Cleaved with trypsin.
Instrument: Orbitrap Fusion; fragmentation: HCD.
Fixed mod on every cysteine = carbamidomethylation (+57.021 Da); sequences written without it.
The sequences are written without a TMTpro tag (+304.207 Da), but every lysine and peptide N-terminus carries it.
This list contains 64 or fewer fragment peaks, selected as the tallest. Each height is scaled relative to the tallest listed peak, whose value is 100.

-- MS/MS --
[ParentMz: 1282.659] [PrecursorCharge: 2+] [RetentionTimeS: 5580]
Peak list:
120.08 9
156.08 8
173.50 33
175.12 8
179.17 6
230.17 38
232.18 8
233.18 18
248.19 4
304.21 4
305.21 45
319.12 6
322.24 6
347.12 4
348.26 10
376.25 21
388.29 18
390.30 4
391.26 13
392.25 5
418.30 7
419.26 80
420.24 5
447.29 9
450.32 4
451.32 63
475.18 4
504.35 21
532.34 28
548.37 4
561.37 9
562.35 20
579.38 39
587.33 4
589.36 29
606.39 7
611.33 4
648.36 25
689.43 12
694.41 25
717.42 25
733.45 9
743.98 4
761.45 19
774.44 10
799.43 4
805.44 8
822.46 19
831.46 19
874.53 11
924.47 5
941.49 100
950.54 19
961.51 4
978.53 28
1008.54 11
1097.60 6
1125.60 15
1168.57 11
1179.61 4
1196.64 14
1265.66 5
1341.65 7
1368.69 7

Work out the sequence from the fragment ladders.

Precursor record: m/z 1282.659 | charge 2+ | neutral mass 2563.303 Da.

y ladder from the C-terminus, baseline water + proton = 19.018:
y1 451.32: +432.30 = K(+304.21)
y2 579.38: +128.06 = Q
y3 694.41: +115.03 = D
y4 822.46: +128.05 = Q
y5 1008.54: +186.08 = W
y6 1168.57: +160.03 = C(+57.02)
y8 1368.69: +200.12 = a gap that may be L/I + S, or T + V (this step gives no order)
How far from the last y ion to MH+? 1195.62 = a gap, left open

b series read N-terminus first; origin at a proton (1.007):
b1 419.26: +418.25 = N with the terminal +304.21
b2 532.34: +113.08 = L/I
b3 589.36: +57.02 = G
b4 717.42: +128.06 = Q
b5 774.44: +57.02 = G
b6 831.46: +57.02 = G
b7 978.53: +147.07 = F
b8 1125.60: +147.07 = F
b9 1196.64: +71.04 = A

Result: NLGQGGFFA[200.12]CWQDQK, incomplete where a mass is shown. Read L as L or I.

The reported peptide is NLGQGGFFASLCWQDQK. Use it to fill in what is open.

Gap 200.12 -> SL (200.116)
The whole peptide comes to 2563.314 Da, against 2563.303 measured.

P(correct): 0.99
Peak identities:
Imm-F: 120.08
intact tag: 305.21
CW-CO internal: 319.12
CW internal: 347.12
a1: 391.26
b1: 419.26
y1: 451.32
CWQ internal: 475.18
a2: 504.35
b2: 532.34
a3: 561.37
y2-NH3: 562.35
y2: 579.38
b3: 589.36
a4: 689.43
y3: 694.41
b4: 717.42
b5: 774.44
y4-NH3: 805.44
y4: 822.46
b6: 831.46
a7: 950.54
b7-NH3: 961.51
b7: 978.53
y5: 1008.54
a8: 1097.60
b8: 1125.60
y6: 1168.57
b9-NH3: 1179.61
b9: 1196.64
b10-H2O: 1265.66
y8: 1368.69